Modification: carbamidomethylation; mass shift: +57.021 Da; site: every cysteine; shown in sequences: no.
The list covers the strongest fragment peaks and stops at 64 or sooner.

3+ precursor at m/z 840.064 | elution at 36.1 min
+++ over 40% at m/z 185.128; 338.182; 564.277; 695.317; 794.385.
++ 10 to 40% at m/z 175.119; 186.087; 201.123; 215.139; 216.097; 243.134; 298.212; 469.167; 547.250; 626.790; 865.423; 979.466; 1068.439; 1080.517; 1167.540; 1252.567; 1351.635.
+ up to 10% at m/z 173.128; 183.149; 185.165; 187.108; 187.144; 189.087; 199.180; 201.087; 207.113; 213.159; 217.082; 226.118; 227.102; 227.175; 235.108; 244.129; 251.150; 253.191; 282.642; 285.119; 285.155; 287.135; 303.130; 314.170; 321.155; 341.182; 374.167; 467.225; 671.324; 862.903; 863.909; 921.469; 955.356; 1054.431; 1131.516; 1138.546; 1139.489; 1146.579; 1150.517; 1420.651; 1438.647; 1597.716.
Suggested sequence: LALEEDIHSEDVSTNAVMPEYR
Estimated probability: 0.99
Alternatives: -
Modified residues: none | Elemental formula: C107H168N28O40S | Bond coverage: 15 of 21 | Species: Roseburia intestinalis | Precursor neutral mass: 2517.170 Da | Residues the ladder does not order: L1-A2, E4-D6, I7-H8, S9-D11
Explained peaks: y1 = 175.119, b2 = 185.128, int NA = 186.087, int VS = 187.108, int ST = 189.087, int LE-CO = 215.139, int TN = 216.097, int SE = 217.082, int PE = 227.102, int LE = 243.134, int IH = 251.150, y4 2+ = 282.642, int STN-H2O = 285.119, int NAV = 285.155, int TNA = 287.135, b3 = 298.212, int STN = 303.130, int ALE = 314.170, y2-NH3 = 321.155, y2 = 338.182, int STNA = 374.167, y3 = 467.225, int HSED = 469.167, y4-NH3 = 547.250, y4 = 564.277, b11 2+ = 626.790, b6 = 671.324, y5 = 695.317, y6 = 794.385, b16 2+ = 862.903, y7 = 865.423, b8 = 921.469, y8 = 979.466, y9 = 1080.517, y10-NH3 = 1150.517, y10 = 1167.540, b11 = 1252.567, b12 = 1351.635, b13-H2O = 1420.651, y14 = 1597.716

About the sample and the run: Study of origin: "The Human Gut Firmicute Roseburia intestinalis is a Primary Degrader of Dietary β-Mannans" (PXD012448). The sample was sourced from Roseburia intestinalis L1-82. Enzymatic digestion was performed using trypsin. The measurements used Q Exactive as the mass spectrometer and HCD for fragmentation.